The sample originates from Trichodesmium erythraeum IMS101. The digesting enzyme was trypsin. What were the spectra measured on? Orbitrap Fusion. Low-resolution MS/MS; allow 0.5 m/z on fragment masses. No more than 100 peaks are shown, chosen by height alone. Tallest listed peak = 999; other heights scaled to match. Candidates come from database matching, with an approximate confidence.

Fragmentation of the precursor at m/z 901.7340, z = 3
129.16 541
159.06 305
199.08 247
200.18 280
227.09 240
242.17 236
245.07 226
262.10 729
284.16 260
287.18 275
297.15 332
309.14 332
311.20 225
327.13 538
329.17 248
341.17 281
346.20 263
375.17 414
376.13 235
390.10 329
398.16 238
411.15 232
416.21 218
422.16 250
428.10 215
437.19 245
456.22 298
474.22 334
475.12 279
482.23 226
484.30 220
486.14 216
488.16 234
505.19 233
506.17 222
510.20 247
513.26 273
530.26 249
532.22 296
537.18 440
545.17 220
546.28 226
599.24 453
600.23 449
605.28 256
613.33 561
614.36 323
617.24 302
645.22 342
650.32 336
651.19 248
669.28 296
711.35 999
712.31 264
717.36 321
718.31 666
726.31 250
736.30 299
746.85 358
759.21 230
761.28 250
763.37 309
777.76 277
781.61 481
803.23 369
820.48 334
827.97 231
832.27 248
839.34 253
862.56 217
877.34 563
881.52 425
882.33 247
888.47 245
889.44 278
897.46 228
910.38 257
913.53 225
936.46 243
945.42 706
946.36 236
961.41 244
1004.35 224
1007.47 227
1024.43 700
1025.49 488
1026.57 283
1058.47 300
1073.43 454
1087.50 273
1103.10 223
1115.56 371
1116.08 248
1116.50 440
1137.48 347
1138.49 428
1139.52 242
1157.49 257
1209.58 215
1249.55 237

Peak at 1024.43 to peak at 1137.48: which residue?
Here the gap is 113.05, a match for leucine or isoleucine (L/I) with its residue mass of 113.08.

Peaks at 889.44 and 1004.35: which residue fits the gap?
The match is aspartate (D): gap 114.91, residue mass 115.03.

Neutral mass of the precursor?
From (m/z − 1.00728) × 3 we get 2702.180 Da.

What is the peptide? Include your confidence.
ESQANSSGQDFESAQLFC(cam)NDILKD
Match probability: 99%
Not ruled out: none

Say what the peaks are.
262.10	y2
1024.43	y8
877.34	y7
1025.49	y8 isotope
375.17	y3
1137.48	y9
717.36	y6
617.24	b6
889.44	b9
1087.50	y19++
761.28	b8
530.26	b5
398.16	b4-H2O
488.16	y4
245.07	y2-NH3 or y4++
1004.35	b10
416.21	b4